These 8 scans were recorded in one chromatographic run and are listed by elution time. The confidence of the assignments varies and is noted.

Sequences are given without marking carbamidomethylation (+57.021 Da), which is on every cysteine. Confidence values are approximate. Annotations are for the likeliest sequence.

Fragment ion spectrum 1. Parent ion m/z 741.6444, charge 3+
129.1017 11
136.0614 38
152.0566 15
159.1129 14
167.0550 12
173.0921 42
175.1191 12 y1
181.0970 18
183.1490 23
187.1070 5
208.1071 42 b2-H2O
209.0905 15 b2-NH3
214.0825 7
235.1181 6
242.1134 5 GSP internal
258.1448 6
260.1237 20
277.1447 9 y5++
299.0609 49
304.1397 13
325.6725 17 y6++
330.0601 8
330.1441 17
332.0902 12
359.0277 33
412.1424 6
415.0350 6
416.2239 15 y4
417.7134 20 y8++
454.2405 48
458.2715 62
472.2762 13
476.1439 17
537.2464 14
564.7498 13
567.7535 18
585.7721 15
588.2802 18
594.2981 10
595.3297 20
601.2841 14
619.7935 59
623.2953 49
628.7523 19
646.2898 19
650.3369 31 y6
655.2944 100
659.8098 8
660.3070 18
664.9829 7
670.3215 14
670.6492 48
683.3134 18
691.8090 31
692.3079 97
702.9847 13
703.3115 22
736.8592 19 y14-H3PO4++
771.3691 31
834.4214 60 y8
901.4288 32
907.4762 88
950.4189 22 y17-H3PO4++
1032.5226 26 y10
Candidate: QPPYS[+79.9663]PHHS[+79.9663]PTPSPHGSPR (confidence 95%)
Modifications: phosphorylation on S5 and phosphorylation on S9
Chemical formula: C91H133N29O33P2
Monoisotopic mass: 2221.9096 Da
Backbone bonds with an ion: 6 of 18
Stretches of unproven order: Q1-S9, P10-T11, P12-S13, G16-P18

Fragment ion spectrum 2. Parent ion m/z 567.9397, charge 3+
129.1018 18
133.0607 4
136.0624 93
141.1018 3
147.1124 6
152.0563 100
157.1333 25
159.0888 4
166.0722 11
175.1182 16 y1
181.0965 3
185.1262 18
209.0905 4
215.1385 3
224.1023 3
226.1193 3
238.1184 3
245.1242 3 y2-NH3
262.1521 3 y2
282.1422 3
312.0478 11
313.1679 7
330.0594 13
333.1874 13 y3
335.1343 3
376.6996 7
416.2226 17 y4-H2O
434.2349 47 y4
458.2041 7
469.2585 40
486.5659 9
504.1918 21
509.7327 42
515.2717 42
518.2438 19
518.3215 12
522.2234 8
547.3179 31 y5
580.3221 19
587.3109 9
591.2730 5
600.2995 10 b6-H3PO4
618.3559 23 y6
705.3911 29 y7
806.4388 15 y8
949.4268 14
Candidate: KADTTT[+79.9663]PTTSAITASR (confidence 60%) / KADTT[+79.9663]TPTTSAITASR (confidence 25%) / KADT[+79.9663]TTPTTSAITASR (confidence 5%)
Same sequence; the site is what is uncertain.

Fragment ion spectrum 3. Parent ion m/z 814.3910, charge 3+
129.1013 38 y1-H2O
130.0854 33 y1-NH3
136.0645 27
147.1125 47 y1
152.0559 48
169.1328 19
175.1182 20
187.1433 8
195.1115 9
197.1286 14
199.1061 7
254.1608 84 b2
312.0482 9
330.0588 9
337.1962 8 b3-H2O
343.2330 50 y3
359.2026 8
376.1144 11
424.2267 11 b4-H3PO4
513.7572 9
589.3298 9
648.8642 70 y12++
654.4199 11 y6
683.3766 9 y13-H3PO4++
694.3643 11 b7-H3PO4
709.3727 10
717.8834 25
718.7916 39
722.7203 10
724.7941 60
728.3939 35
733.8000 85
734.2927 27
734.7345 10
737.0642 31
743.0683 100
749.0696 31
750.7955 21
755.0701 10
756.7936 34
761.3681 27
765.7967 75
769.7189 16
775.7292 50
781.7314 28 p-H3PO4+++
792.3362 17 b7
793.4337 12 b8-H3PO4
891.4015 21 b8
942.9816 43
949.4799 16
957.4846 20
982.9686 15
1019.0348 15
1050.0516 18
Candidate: RPTS[+79.9663]NGVVSS[+79.9663]PNSTSRPTLPVK (confidence 45%) / RPT[+79.9663]SNGVVSS[+79.9663]PNSTSRPTLPVK (confidence 40%)
Same sequence; the site is what is uncertain.

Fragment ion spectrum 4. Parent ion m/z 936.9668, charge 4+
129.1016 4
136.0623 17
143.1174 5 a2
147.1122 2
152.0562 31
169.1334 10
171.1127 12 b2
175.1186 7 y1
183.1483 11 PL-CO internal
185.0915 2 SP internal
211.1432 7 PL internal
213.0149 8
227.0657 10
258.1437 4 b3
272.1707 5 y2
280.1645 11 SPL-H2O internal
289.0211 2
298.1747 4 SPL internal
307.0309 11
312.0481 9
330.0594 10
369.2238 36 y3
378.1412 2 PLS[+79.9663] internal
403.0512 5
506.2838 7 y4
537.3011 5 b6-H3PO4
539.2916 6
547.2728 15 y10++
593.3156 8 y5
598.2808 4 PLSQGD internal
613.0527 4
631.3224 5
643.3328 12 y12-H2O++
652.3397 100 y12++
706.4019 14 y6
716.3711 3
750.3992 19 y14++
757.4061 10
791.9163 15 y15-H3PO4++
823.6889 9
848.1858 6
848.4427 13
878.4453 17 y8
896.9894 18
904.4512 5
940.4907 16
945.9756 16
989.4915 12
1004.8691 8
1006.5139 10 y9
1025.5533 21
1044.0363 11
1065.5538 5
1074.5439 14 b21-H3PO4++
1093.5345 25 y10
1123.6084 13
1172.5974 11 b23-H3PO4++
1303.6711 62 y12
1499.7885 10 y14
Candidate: VASPLS[+79.9663]PTSLTHTSRPPAALT[+79.9663]PVPLSQGDLSHPPR (confidence 40%) / VASPLS[+79.9663]PTS[+79.9663]LTHTSRPPAALTPVPLSQGDLSHPPR (confidence 5%) / VASPLS[+79.9663]PTSLTHTS[+79.9663]RPPAALTPVPLSQGDLSHPPR (confidence 5%) / VASPLSPTS[+79.9663]LTHTSRPPAALT[+79.9663]PVPLSQGDLSHPPR (confidence 5%)
Same sequence; the site is what is uncertain.

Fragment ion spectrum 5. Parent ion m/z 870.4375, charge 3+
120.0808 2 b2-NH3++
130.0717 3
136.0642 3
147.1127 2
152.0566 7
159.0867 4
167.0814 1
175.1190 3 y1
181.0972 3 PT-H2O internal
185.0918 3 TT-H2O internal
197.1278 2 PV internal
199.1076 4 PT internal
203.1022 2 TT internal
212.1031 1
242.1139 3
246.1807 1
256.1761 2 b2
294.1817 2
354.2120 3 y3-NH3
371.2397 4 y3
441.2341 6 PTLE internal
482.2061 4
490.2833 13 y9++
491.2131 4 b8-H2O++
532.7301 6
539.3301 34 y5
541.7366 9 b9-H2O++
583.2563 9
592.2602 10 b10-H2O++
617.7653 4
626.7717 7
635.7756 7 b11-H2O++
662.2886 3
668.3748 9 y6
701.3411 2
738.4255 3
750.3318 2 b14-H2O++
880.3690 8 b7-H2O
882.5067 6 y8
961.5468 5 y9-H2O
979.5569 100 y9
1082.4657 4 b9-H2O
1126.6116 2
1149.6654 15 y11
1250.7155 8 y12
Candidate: RVS[+79.9663]STWTTTTSATGLPTLEPAPVR (confidence 30%) / RVSS[+79.9663]TWTTTTSATGLPTLEPAPVR (confidence 30%) / RVSST[+79.9663]WTTTTSATGLPTLEPAPVR (confidence 15%)
Same sequence; the site is what is uncertain.

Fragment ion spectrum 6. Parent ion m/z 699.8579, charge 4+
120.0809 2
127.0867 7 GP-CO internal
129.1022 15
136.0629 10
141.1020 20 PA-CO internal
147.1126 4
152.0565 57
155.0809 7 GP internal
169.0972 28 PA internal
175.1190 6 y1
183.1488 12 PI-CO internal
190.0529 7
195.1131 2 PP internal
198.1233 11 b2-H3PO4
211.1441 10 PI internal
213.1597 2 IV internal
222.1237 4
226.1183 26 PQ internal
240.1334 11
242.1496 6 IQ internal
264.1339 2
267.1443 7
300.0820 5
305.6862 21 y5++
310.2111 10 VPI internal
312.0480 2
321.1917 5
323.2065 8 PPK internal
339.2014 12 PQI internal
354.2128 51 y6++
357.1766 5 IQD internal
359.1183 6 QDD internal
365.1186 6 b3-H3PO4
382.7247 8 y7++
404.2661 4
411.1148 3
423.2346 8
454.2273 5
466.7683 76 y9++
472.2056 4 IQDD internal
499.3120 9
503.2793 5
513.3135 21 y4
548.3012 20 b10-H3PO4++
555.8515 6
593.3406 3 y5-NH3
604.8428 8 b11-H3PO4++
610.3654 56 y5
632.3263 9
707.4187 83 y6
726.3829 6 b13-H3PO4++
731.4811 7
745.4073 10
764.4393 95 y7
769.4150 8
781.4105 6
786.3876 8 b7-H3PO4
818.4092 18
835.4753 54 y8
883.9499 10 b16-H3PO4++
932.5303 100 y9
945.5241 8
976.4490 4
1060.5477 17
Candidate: S[+79.9663]KS[+79.9663]PPKVPIVIQDDSLPAGPPPQIR (confidence 99%)
Modifications: phosphorylation on S1 and phosphorylation on S3
Chemical formula: C119H200N32O41P2
Monoisotopic mass: 2795.4024 Da
Backbone bonds with an ion: 7 of 24
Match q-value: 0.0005
Stretches of unproven order: S1-L16, P22-I24

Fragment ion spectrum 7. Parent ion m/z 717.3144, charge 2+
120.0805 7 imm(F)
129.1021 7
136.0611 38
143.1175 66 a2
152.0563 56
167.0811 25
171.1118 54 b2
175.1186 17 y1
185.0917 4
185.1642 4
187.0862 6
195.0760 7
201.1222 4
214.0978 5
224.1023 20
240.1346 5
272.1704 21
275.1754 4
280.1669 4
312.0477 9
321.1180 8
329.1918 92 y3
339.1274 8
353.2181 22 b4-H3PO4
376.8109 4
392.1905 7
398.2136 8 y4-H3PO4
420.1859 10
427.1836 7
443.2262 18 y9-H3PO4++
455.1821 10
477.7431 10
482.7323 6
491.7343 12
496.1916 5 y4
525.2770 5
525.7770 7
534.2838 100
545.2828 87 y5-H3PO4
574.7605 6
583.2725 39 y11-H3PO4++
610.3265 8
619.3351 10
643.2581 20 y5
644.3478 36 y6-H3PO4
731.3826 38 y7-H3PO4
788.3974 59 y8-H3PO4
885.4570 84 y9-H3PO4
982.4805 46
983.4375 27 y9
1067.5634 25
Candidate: AVLS[+79.9663]PGSVFS[+79.9663]PGR (confidence 99%)
Modifications: phosphorylation on S4 and phosphorylation on S10
Chemical formula: C57H94N16O23P2
Monoisotopic mass: 1432.6153 Da
Backbone bonds with an ion: 6 of 12
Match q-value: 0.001
Stretches of unproven order: A1-V2, L3-S4, P5-V8, P11-G12

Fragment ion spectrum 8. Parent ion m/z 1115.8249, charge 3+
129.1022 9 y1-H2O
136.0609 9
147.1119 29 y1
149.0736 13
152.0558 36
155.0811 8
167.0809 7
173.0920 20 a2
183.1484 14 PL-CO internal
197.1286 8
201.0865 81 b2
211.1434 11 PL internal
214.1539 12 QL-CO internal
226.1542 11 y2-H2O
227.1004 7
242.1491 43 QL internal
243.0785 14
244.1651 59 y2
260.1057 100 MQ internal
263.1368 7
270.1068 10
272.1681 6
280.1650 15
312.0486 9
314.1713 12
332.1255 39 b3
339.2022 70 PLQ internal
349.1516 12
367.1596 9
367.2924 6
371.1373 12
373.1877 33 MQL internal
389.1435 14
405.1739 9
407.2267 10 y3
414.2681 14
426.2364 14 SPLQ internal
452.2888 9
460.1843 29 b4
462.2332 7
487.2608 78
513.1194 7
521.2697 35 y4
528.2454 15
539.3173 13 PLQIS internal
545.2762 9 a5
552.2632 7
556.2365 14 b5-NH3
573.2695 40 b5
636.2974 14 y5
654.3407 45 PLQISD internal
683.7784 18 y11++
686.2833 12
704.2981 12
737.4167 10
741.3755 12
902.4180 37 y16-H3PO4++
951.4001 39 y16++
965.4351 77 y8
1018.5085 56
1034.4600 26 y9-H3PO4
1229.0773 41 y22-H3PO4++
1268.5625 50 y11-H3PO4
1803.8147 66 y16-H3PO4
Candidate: AEMQLMSPLQISDPFGSFPHS[+79.9663]PTMDNYPK (confidence 99%)
Modifications: phosphorylation on S21
Chemical formula: C145H218N35O48PS3
Monoisotopic mass: 3344.4593 Da
Backbone bonds with an ion: 12 of 28
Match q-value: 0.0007
Stretches of unproven order: A1-E2, M6-D13, P14-F18, P19-S21, P22-M24

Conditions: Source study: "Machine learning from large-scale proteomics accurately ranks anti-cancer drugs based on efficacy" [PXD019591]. Source organism: Homo sapiens. Sample details: material: cancer cell line. Enzymatic digestion was performed using trypsin. Instrument of acquisition: Q Exactive Plus.